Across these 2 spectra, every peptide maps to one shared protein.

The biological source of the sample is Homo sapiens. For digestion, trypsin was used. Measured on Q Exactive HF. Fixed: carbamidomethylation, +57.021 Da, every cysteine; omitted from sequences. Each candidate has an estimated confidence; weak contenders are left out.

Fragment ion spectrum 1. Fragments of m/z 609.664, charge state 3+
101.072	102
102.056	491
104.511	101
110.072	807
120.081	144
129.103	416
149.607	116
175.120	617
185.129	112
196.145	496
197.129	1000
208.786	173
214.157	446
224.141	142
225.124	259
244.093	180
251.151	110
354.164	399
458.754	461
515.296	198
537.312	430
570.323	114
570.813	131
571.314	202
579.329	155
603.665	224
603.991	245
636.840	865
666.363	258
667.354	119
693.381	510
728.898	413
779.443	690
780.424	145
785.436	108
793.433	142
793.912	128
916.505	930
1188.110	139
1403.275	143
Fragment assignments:
a1	101.072
imm(E)	102.056
imm(H)	110.072
y1	175.120
internal AI	185.129
a2	214.157
b2-H2O	224.141
b2-NH3	225.124
internal DQ	244.093
internal LH	251.151
b3-NH3	354.164
y7 2+	458.754
y8 2+	515.296
y4	537.312
y9-H2O 2+	570.323
y9-NH3 2+	570.813
y9 2+	579.329
precursor-H2O 3+	603.665
precursor-NH3 3+	603.991
y10 2+	636.840
y5	666.363
y11 2+	693.381
y12 2+	728.898
y6	779.443
y13 2+	793.433
y7	916.505
Putative peptide: QLEAIDQLHLEYAKR (0.99)

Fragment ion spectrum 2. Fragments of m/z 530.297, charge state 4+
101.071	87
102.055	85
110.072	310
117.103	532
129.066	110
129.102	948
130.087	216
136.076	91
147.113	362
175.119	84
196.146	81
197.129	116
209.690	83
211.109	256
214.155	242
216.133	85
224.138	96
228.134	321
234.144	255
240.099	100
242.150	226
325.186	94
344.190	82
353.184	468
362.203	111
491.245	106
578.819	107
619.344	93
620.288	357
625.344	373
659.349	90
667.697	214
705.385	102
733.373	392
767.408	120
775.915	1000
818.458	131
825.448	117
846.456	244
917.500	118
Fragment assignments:
imm(Q)	101.071
imm(E)	102.055
imm(H)	110.072
y1-H2O	129.102
y1-NH3	130.087
y1	147.113
internal VP	197.129
b2-NH3	211.109
internal QL-CO	214.155
y2-H2O	216.133
b2	228.134
y2	234.144
internal QL	242.150
y3-H2O	344.190
y3	362.203
y4	491.245
y5	620.288
y6	733.373
y13-NH3 2+	767.408
y13 2+	775.915
y14 2+	825.448
y7	846.456
y8	917.500
Putative peptide: VQQLVPKRDHALLEEQSK (0.99)

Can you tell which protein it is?
Alpha-actinin-4 (ACTN4, O43707).

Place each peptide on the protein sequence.
QLEAIDQLHLEYAKR (522-536), VQQLVPKRDHALLEEQSK (626-643).

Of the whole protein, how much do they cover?
Coverage = 33/911 residues = 4%.